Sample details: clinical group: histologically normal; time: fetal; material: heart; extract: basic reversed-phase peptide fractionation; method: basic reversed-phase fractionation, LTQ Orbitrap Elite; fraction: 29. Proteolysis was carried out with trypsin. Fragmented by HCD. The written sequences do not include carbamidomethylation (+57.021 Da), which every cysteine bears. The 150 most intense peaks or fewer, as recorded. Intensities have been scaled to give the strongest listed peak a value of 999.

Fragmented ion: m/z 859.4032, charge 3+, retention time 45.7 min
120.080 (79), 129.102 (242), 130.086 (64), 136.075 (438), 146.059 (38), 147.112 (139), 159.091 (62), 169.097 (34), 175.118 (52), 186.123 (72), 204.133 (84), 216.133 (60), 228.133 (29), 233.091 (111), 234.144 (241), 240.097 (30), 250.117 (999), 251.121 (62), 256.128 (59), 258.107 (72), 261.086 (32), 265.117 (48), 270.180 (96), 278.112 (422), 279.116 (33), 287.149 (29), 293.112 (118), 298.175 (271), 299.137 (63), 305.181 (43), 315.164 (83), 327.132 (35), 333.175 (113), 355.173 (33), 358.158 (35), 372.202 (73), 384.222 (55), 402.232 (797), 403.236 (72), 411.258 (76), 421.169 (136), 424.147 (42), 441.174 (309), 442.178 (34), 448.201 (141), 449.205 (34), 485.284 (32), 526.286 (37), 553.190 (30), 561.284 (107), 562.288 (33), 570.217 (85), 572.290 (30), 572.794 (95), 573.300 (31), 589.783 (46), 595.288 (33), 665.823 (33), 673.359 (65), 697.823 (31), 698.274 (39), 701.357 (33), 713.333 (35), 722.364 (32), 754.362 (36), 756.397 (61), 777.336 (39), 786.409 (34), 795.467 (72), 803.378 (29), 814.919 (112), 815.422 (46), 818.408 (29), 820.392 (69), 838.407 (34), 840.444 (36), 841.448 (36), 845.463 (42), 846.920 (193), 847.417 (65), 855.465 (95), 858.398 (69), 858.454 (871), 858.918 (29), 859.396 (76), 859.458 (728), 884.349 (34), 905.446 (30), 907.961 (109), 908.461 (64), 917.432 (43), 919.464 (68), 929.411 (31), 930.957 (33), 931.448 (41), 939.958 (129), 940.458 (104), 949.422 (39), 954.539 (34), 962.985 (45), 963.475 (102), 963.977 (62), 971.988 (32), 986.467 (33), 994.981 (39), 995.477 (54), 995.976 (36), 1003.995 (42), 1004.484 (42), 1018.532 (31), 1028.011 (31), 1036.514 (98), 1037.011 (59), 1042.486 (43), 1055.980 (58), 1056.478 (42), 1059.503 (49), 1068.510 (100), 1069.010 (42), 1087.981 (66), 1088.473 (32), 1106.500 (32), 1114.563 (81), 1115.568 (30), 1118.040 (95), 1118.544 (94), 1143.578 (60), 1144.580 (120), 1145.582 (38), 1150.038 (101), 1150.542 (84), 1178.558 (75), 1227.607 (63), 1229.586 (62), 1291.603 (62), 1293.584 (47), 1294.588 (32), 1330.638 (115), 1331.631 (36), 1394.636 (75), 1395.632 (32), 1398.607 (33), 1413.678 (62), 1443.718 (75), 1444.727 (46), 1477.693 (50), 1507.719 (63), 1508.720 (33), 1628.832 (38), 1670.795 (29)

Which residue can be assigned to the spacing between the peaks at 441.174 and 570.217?
The spacing comes out at 129.043. That corresponds to glutamate (E), residue mass 129.043.

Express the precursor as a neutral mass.
2575.188 Da, which is the difference m/z − 1.00728 multiplied by 3.

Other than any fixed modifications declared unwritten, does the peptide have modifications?
Yes; oxidation on M15.

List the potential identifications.
NYYEQWGKLTDCVVM(+15.99)RDPASK 0.99

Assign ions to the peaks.
y1-H2O+ at 129.102 | y1-NH3+ at 130.086 | Imm-Y at 136.075 | y1+ at 147.112 | Imm-W at 159.091 | int. PA at 169.097 | int. GK at 186.123 | y2-H2O+ at 216.133 | y2+ at 234.144 | int. EQ-H2O at 240.097 | a2+ at 250.117 | a2+ isotope at 251.121 | int. PAS at 256.128 | int. EQ at 258.107 | b2-NH3+ at 261.086 | int. YE-CO at 265.117 | b2+ at 278.112 | b2+ isotope at 279.116 | int. YE at 293.112 | int. YY-CO at 299.137 | y3+ at 305.181 | int. YY at 327.132 | int. WGK at 372.202 | y4-H2O+ at 384.222 | y4+ at 402.232 | y4+ isotope at 403.236 | int. YEQ at 421.169 | b3-NH3+ at 424.147 | b3+ at 441.174 | b3+ isotope at 442.178 | int. WGKL at 485.284 | b4-NH3+ at 553.190 | b4+ at 570.217 | y10++ at 589.783 | y12-CH4SO++ at 665.823 | y6+ at 673.359 | y12++ at 697.823 | b5+ at 698.274 | y13-CH4SO++ at 722.364 | y13++ at 754.362 | y7-CH4SO+ at 756.397 | y14-CH4SO++ at 786.409 | y15-CH4SO++ at 814.919 | y15-CH4SO++ isotope at 815.422 | y14++ at 818.408 | y7+ at 820.392 | y15-NH3++ at 838.407 | y15++ at 846.920 | y15++ isotope at 847.417 | y8-CH4SO+ at 855.465 | prec+++ at 859.396 | b6+ at 884.349 | y16-CH4SO++ at 907.961 | y16-CH4SO++ isotope at 908.461 | y8+ at 919.464 | y16-H2O++ at 930.957 | y16++ at 939.958 | y16++ isotope at 940.458 | y17-CH4SO++ at 971.988 | y17-H2O++ at 994.981 | y17-NH3++ at 995.477 | y17-NH3++ isotope at 995.976 | y17++ at 1003.995 | y9+ at 1018.532 | y18-CH4SO++ at 1036.514 | y18-CH4SO++ isotope at 1037.011 | y18-H2O++ at 1059.503 | y18++ at 1068.510 | y18++ isotope at 1069.010 | b17++ at 1087.981 | b17++ isotope at 1088.473 | y10-CH4SO+ at 1114.563 | y10-CH4SO+ isotope at 1115.568 | y19-CH4SO++ at 1118.040 | y19-CH4SO++ isotope at 1118.544 | y19++ at 1150.038 | y19++ isotope at 1150.542 | y10+ at 1178.558 | y11-CH4SO+ at 1229.586 | y11+ at 1293.584 | y11+ isotope at 1294.588 | y12-CH4SO+ at 1330.638 | y12-CH4SO+ isotope at 1331.631 | y12+ at 1394.636 | y12+ isotope at 1395.632 | y13-CH4SO+ at 1443.718 | y13-CH4SO+ isotope at 1444.727 | y13+ at 1507.719 | y13+ isotope at 1508.720 | y15-CH4SO+ at 1628.832

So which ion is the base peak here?
At m/z 250.117: a2+, corresponding to the first 2 residues (NY), charge 1+, minus CO.

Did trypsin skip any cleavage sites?
Yes: after K8 and R16 (2 in all).

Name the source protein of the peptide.
Heterogeneous nuclear ribonucleoproteins A2/B1 (HNRNPA2B1, P22626), residues 39 to 59.

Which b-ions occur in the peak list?
b2, b3, b4, b5, b6 and b17.